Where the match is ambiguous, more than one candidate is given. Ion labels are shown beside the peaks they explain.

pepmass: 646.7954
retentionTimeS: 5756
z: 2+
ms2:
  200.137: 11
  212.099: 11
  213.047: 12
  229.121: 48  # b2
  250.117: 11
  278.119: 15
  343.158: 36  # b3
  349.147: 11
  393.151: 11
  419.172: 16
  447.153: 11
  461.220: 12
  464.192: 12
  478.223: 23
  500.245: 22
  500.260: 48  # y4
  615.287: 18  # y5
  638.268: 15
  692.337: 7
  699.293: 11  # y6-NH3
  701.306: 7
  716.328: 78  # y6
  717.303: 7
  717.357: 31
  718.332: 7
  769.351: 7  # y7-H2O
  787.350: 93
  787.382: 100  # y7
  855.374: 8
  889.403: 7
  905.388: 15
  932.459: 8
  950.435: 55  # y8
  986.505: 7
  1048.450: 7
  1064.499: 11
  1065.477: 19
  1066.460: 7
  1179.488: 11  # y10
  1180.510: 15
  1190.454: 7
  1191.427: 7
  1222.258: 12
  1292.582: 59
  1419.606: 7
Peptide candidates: {"LDNYATN(deam)SHTR": 0.99}
Calculated monoisotopic mass: 1291.5793 Da
Mass error: -2.4 ppm
Precursor neutral mass: 1291.576 Da
Order taken from the database: S8-R11

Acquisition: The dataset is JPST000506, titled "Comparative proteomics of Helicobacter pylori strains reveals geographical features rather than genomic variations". Protease for the digest: trypsin.